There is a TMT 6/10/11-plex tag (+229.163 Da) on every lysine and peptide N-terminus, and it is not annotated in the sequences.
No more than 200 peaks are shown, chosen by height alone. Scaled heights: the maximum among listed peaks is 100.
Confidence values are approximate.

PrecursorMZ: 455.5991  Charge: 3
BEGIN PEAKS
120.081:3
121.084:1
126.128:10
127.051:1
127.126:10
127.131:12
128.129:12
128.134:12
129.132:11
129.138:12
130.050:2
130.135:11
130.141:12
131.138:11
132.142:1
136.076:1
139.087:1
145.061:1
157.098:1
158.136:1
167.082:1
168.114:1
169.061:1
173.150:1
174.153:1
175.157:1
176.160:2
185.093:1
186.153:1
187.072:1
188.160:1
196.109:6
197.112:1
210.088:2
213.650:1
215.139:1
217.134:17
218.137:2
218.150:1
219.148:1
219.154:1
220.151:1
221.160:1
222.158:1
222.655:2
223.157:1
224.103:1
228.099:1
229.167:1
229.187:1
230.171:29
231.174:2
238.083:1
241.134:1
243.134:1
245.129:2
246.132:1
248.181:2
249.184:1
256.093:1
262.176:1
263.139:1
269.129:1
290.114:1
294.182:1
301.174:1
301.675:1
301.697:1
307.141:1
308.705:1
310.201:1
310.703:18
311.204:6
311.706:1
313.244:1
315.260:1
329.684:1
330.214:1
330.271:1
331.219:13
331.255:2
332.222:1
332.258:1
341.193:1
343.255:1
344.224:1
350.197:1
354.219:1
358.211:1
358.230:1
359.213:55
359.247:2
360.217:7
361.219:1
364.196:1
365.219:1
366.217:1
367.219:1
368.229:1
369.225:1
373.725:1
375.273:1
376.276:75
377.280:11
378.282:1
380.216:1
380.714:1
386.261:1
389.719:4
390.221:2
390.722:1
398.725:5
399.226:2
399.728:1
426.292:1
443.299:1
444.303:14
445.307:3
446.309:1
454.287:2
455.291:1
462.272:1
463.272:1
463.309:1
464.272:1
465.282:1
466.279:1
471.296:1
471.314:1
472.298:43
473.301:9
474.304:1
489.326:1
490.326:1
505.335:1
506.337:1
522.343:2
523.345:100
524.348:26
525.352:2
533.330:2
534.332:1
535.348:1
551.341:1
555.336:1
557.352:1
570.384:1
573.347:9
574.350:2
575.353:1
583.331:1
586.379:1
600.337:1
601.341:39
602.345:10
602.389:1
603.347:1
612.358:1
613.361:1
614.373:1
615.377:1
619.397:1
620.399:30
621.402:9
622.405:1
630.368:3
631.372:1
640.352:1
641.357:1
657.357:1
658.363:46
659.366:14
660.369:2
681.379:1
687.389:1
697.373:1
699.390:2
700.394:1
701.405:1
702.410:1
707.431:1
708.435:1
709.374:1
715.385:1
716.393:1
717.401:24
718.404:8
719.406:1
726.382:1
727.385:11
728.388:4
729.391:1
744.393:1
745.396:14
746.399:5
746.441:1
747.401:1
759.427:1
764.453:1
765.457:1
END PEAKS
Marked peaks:
376.276  y1
523.345  y2
262.176  y2^2
620.399  y3
310.703  y3^2
707.431  y4
354.219  y4^2
764.453  y5
359.213  b1
472.298  b2
601.341  b3
658.363  b4
745.396  b5
359.247  y1-NH3
505.335  y2-H2O
602.389  y3-H2O
746.441  y5-H2O
373.725  y5-H2O^2
583.331  b3-H2O
640.352  b4-H2O
727.385  b5-H2O
331.219  a1
444.303  a2
573.347  a3
630.368  a4
717.401  a5
127.051  internal GS-H2O
145.061  internal GS
157.098  internal SP-CO
167.082  internal SP-H2O
169.061  internal EG-H2O
185.093  internal SP
187.072  internal EG
215.139  internal IE-CO
217.134  internal PF-CO
243.134  internal IE
245.129  internal PF
120.081  imm. F
230.171  cleaved tag
126.128  reporter
127.126  reporter
127.131  reporter
128.129  reporter
128.134  reporter
129.132  reporter
129.138  reporter
130.135  reporter
130.141  reporter
131.138  reporter
121.084  imm. F M+1
132.142  reporter M+1
218.137  internal PF-CO M+1
231.174  cleaved tag M+1
246.132  internal PF M+1
311.204  y3^2 M+1
311.706  y3^2 M+2
332.222  a1 M+1
360.217  b1 M+1
361.219  b1 M+2
377.280  y1 M+1
378.282  y1 M+2
445.307  a2 M+1
446.309  a2 M+2
473.301  b2 M+1
474.304  b2 M+2
506.337  y2-H2O M+1
524.348  y2 M+1
525.352  y2 M+2
574.350  a3 M+1
575.353  a3 M+2
602.345  b3 M+1
603.347  b3 M+2
621.402  y3 M+1
622.405  y3 M+2
631.372  a4 M+1
641.357  b4-H2O M+1
659.366  b4 M+1
660.369  b4 M+2
708.435  y4 M+1
718.404  a5 M+1
719.406  a5 M+2
728.388  b5-H2O M+1
729.391  b5-H2O M+2
746.399  b5 M+1
747.401  b5 M+2
765.457  y5 M+1
Suggested sequence: EIEGSPFK - near certain
PTMs: only the fixed ones | Elemental formula: C57[13C]8H103N11[15N]2O18 | Precursor mass error: +0.1 ppm | Backbone bonds with an ion: 7 of 7 | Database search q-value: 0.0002 | From protein: Filamin-A (cher, Q9VEN1)

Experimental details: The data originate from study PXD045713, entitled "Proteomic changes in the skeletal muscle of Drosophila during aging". Sample species: Drosophila melanogaster. The sample: run type: fraction series; strain: w1118; material: thorax (skeletal muscle), male; mixed conditions: age 1 week and 8 weeks; fraction: 15. Proteins were subjected to digestion with trypsin. Spectra were recorded on Orbitrap Fusion using HCD fragmentation.